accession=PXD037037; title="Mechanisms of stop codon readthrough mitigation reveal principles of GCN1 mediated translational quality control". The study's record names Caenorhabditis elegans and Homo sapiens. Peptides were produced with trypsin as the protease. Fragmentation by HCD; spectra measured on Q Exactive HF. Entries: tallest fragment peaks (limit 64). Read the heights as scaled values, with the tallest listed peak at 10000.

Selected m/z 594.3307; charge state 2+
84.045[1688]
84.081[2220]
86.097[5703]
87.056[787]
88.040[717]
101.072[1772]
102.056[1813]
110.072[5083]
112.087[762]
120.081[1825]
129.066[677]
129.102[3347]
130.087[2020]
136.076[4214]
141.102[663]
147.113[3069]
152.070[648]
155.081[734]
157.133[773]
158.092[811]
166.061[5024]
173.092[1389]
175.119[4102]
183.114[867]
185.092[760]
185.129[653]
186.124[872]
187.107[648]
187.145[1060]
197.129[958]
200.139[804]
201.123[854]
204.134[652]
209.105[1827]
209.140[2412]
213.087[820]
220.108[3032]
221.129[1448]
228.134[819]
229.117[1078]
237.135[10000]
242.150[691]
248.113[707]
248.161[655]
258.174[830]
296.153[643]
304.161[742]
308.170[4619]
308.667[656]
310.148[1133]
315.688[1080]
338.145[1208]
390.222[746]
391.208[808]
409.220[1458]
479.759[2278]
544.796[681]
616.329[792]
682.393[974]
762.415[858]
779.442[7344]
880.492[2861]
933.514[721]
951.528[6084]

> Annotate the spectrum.
y1 +R 175.12, y2 +E 304.16, y6 682.39, y7 +P 779.44, y7^2+ 390.22, y8 +T 880.49, y9 +A 951.53, y10^2+ +H 544.80, b2 +VH 237.14, b3 +A 308.17, b4 +T 409.22, y1-NH3 158.09, y7-NH3 762.42, y9-H2O 933.51, b4-H2O 391.21, a2 209.14, int AT-H2O 155.08, int AT 173.09, int HA 209.11, imm(E-H2O) 84.05, imm(L/I) 86.10, imm(E) 102.06, imm(H) 110.07, imm(R-NH3) 112.09

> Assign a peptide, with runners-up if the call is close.
* VHATPPLPAER - confident, 99%

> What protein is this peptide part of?
ANK_REP_REGION domain-containing protein (CELE_T07C4.3, A0A8S4SL88, Caenorhabditis elegans), residues 318 to 328.

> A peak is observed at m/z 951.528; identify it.
For m/z 951.528, the assignment is y9: the last 9 residues (ATPPLPAER), charge 1+.